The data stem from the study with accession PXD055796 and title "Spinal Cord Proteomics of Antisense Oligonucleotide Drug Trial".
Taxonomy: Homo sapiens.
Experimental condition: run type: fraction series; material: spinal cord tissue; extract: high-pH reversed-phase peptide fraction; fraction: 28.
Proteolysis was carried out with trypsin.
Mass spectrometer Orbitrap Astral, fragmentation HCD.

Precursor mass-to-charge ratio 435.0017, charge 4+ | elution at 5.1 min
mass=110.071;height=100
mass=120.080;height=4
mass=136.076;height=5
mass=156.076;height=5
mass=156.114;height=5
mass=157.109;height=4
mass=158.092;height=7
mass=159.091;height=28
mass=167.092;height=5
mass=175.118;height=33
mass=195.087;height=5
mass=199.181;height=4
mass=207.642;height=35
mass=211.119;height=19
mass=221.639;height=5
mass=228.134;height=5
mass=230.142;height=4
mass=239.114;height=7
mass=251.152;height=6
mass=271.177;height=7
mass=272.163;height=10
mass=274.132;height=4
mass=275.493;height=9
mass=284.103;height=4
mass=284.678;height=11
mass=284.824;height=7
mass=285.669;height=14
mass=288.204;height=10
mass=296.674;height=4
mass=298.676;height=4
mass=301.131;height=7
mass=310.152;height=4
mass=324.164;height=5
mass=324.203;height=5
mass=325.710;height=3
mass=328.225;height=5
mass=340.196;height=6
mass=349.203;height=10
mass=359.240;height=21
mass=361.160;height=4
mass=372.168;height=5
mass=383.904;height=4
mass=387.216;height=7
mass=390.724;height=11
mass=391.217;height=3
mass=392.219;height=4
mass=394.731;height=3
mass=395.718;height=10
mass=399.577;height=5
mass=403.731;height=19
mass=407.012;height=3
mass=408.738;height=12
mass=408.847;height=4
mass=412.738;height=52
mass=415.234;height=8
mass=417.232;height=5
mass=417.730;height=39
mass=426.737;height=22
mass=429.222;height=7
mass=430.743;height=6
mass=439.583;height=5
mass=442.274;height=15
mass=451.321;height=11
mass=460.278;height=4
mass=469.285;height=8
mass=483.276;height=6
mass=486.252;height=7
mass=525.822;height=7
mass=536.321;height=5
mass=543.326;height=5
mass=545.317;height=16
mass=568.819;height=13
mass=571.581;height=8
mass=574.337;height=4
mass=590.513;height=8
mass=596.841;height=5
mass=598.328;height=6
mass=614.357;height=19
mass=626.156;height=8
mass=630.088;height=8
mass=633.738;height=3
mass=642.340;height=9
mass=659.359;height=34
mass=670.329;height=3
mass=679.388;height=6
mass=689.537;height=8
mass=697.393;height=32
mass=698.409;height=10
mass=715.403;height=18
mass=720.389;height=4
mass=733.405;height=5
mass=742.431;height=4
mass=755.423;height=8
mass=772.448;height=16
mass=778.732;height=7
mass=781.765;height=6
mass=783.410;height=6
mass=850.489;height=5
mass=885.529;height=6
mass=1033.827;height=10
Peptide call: (tmtpro)-HTATHLLNWALR, very high
Monoisotopic mass: 1735.9807 Da
Error: -1.7 ppm
Intensity explained: 54%
Bonds covered: 11 of 11
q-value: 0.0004
Source protein: Alanine--tRNA ligase, mitochondrial (AARS2, Q5JTZ9)
Residues: 632-643
Observed mass: 1735.978 Da
Identified fragments:
110.071	H immonium
157.109	y1-H2O
158.092	y1-NH3
159.091	W immonium
175.118	y1
211.119	internal-TH-CO
221.639	b1++
228.134	internal-LN
239.114	internal-TH
251.152	internal-HL
271.177	y2-NH3
272.163	b2++
284.824	b5+++
288.204	y2
298.676	b3-H2O++
301.131	internal-NW
310.152	internal-ATH
349.203	b4-H2O++
359.240	y3
372.168	internal-NWA
417.730	b5-H2O++
426.737	b5++
430.743	prec-NH3++++
442.274	b1
483.276	b6++
543.326	b2
545.317	y4
596.841	b8++
614.357	b3
642.340	y5-NH3
659.359	y5
697.393	b4-H2O
715.403	b4
755.423	y6-NH3
772.448	y6
885.529	y7